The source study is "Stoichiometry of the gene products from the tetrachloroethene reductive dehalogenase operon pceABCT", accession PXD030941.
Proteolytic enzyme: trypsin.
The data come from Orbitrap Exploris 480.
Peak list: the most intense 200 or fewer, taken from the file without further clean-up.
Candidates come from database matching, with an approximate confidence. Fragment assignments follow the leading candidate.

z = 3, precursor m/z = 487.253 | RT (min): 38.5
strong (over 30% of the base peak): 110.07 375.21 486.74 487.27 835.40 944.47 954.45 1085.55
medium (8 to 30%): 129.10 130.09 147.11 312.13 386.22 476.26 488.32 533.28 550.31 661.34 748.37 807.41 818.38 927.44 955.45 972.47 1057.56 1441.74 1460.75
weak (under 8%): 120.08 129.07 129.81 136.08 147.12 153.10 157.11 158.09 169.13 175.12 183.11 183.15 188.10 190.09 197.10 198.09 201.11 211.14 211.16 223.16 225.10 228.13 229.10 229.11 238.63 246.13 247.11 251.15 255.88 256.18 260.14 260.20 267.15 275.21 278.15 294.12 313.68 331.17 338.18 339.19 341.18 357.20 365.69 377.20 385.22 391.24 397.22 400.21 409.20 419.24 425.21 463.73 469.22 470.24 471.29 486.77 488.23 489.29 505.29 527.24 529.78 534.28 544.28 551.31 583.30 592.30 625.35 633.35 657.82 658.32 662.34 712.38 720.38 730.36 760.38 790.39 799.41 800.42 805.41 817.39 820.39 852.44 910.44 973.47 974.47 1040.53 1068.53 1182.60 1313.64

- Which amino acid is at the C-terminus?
  Residue: lysine (K).

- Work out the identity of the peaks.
  147.11 is y1 | 278.15 is y2 | 375.21 is y3 | 188.10 is y3^2 | 625.35 is y5 | 712.38 is y6 | 799.41 is y7 | 400.21 is y7^2 | 256.18 is b2 | 419.24 is b3 | 476.26 is b4 | 238.63 is b4^2 | 533.28 is b5 | 267.15 is b5^2 | 661.34 is b6 | 331.17 is b6^2 | 748.37 is b7 | 835.40 is b8 | 972.47 is b9 | 1085.55 is b10 | 1182.60 is b11 | 1313.64 is b12 | 129.10 is y1-18 | 130.09 is y1-17 | 260.14 is y2-18 | 357.20 is y3-18 | 910.44 is y8-17 | 120.08 is b2-17^2 | 730.36 is b7-18 | 365.69 is b7-18^2 | 817.39 is b8-18 | 818.38 is b8-17 | 409.20 is b8-18^2 | 954.45 is b9-18 | 955.45 is b9-17 | 1068.53 is b10-17 | 391.24 is a3 | 505.29 is a5 | 633.35 is a6 | 720.38 is a7 | 807.41 is a8 | 944.47 is a9 | 1057.56 is a10 | 183.15 is internal-IP-28 | 197.10 is internal-SH-28 | 201.11 is internal-PM-28 | 211.14 is internal-IP | 223.16 is internal-HI-28 | 225.10 is internal-SH | 229.10 is internal-PM | 251.15 is internal-HI | 294.12 is internal-SSH-18 | 312.13 is internal-SSH | 338.18 is internal-SHI | 425.21 is internal-SSHI | 110.07 is imm H | 136.08 is imm Y | 339.19 is internal-SHI isotope | 662.34 is b6 isotope | 973.47 is b9 isotope

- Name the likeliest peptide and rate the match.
  RVYGGQSSHIPMK (very high)

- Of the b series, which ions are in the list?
  b2, b3, b4, b5, b6, b7, b8, b9, b10, b11 and b12.

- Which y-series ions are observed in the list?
  y1, y2, y3, y5, y6 and y7.